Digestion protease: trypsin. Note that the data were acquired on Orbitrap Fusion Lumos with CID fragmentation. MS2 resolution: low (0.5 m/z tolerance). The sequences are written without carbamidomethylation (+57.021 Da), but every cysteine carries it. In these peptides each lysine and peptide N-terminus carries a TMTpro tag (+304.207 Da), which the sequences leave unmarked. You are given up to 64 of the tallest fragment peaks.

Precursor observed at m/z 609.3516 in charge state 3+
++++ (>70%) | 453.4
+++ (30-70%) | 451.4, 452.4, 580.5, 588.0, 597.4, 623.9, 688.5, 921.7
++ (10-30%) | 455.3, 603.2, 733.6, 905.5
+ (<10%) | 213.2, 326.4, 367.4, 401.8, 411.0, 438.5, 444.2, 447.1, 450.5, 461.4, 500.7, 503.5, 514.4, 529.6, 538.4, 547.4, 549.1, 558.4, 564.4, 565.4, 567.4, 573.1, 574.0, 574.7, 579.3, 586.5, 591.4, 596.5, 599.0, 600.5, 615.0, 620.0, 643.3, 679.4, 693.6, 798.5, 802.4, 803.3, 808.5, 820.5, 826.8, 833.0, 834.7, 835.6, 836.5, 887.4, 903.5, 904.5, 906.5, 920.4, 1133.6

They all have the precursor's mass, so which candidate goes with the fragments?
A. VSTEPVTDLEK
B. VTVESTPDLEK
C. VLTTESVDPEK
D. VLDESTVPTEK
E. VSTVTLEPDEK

VTVESTPDLEK, candidate B. Counting the matched b and y ions gives 6 for A, 12 for B, 2 for C, 3 for D and 5 for E.

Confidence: secure, 99%
Ions assigned:
| m/z | ion |
|---|---|
| 451.4 | y1 |
| 580.5 | y2 |
| 693.6 | y3 |
| 808.5 | y4 |
| 905.5 | y5 |
| 453.4 | y5(2+) |
| 547.4 | y7(2+) |
| 733.6 | b4 |
| 820.5 | b5 |
| 411.0 | b5(2+) |
| 921.7 | b6 |
| 461.4 | b6(2+) |
| 1133.6 | b8 |
| 567.4 | b8(2+) |
| 623.9 | b9(2+) |
| 688.5 | b10(2+) |
| 586.5 | b3-18 |
| 558.4 | b8-18(2+) |
| 615.0 | b9-18(2+) |
| 906.5 | y5 M+1 |